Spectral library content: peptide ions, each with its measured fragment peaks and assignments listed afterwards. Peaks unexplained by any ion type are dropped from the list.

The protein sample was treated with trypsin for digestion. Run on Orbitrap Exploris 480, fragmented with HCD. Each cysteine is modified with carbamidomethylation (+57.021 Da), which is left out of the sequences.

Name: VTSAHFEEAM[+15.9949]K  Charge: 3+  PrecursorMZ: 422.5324
907.403 | 28 (y7)
843.403 | 24 (y7-CH4SO)
770.338 | 85 (y6)
706.338 | 80 (y6-CH4SO)
623.275 | 20 (y5)
583.761 | 70 (y10++)
574.760 | 12 (y10-H2O++)
559.274 | 22 (y5-CH4SO)
551.761 | 90 (y10-CH4SO++)
533.237 | 56 (y9++)
501.238 | 55 (y9-CH4SO++)
494.230 | 18 (y4)
489.723 | 31 (y8++)
477.196 | 7 (internal FEEA)
457.720 | 33 (y8-CH4SO++)
454.203 | 99 (y7++)
443.206 | 13 (internal SAHF)
430.232 | 14 (y4-CH4SO)
406.161 | 7 (internal FEE)
397.184 | 32 (internal TSAH)
365.187 | 23 (y3)
356.173 | 7 (internal AHF)
301.188 | 20 (y3-CH4SO)
296.135 | 52 (internal SAH)
294.148 | 27 (y2)
278.124 | 17 (internal SAH-H2O)
277.121 | 6 (y2-NH3)
230.151 | 25 (y2-CH4SO)
201.123 | 39 (b2)
173.129 | 100 (a2)
147.113 | 67 (y1)
130.087 | 36 (y1-NH3)
129.102 | 90 (y1-H2O)
120.081 | 13 (imm(F))
Confidence: firm

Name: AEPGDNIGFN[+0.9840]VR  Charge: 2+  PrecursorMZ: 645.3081
1089.536 | 58 (y10)
992.484 | 61 (y9)
820.435 | 32 (y7)
706.390 | 24 (y6)
593.306 | 94 (y5)
545.272 | 92 (y10++)
497.234 | 16 (internal PGDNI)
400.181 | 11 (internal GDNI)
389.217 | 23 (y3)
384.152 | 35 (internal PGDN)
362.174 | 9 (internal FN[+0.9840]V)
298.139 | 13 (b3)
274.187 | 100 (y2)
270.109 | 26 (internal PGD)
201.087 | 20 (b2)
175.120 | 88 (y1)
173.093 | 60 (a2)
158.093 | 13 (y1-NH3)
120.081 | 38 (imm(F))
Confidence: firm